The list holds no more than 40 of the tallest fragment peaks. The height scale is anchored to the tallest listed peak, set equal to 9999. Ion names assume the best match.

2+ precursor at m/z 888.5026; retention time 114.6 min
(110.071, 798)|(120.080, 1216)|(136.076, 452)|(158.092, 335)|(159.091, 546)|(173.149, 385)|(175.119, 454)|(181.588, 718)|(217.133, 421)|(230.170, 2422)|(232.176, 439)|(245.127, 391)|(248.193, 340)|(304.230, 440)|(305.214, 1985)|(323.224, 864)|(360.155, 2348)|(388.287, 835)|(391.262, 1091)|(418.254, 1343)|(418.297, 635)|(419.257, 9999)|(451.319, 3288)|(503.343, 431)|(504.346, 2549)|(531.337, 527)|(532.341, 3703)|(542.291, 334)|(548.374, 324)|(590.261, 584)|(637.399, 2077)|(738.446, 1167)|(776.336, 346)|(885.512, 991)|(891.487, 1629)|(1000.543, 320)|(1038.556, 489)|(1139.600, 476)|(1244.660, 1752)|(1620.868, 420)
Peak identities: 451.32 [y1 +K[TMTpro]] | 637.40 [y2 +W] | 738.45 [y3 +T] | 885.51 [y4 +F] | 1000.54 [y5 +D] | 1244.66 [y7 +PF] | 419.26 [b1 +[TMTpro]-N] | 532.34 [b2 +L] | 891.49 [b5 +PFD] | 1038.56 [b6 +F] | 1139.60 [b7 +T] | 391.26 [a1] | 504.35 [a2] | 217.13 [internal PF-CO] | 245.13 [internal PF] | 360.16 [internal PFD] | 120.08 [immonium F] | 159.09 [immonium W] | 305.21 [tag ion]
Proposed sequence: [TMTpro]-NLPFDFTWK[TMTpro] [confident]
PTMs: a TMTpro tag on the N-terminus and a TMTpro tag on K9
Formula: C74[13C]14H128N14[15N]4O20
Theoretical neutral mass: 1774.9903 Da
Precursor error: +0.2 ppm
Explained intensity: 73%
Bonds covered: 7 of 8
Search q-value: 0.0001
Species: Mus musculus
Neutral mass: 1774.991 Da
Order not fixed by the main ion series: P3-F4

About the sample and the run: The material is from Mus musculus. Experimental condition: material: chondrocytes; extract: total protein (unenriched); fraction: 08. The sample was digested using trypsin. Instrument of acquisition: Orbitrap Fusion Lumos.